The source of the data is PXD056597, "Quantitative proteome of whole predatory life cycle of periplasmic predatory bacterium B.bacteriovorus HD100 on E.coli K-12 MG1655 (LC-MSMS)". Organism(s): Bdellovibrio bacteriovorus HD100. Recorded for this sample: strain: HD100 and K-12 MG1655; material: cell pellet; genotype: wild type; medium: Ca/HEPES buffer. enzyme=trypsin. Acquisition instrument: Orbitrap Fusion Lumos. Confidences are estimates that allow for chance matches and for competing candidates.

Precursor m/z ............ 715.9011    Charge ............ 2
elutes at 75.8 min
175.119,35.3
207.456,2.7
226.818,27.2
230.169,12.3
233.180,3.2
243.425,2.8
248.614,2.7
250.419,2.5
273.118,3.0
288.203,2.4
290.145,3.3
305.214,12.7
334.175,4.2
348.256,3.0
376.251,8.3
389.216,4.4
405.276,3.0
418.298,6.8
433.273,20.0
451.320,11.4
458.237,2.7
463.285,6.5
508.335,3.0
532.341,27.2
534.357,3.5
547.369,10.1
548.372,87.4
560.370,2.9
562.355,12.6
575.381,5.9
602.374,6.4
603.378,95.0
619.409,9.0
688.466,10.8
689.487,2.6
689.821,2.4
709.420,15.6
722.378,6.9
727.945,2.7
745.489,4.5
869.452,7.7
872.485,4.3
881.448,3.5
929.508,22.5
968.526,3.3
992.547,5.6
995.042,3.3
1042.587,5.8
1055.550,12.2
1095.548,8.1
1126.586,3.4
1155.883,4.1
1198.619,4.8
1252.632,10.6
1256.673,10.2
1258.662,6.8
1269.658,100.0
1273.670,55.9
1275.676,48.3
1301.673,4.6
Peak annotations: 175.119 [y1+], 290.145 [y2+], 389.216 [y3+], 722.378 [y6+], 869.452 [y7+], 968.526 [y8+], 1055.550 [y9+], 376.251 [b1+], 463.285 [b2+], 562.355 [b3+], 709.420 [b4+], 872.485 [b5+], 929.508 [b6+], 1042.587 [b7+], 1256.673 [b9+], 273.118 [y2-NH3+], 348.256 [a1+], 534.357 [a3+], 334.175 [int SVF], 305.214 [cleaved tag]
Proposed sequence: (+304.21)-ASVFYGIVDR (99%)
Theoretical neutral mass: 1429.7890 Da; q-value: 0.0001; Protein's organism: Bdellovibrio bacteriovorus; Precursor neutral mass: 1429.788 Da; Residues the ladder does not order: none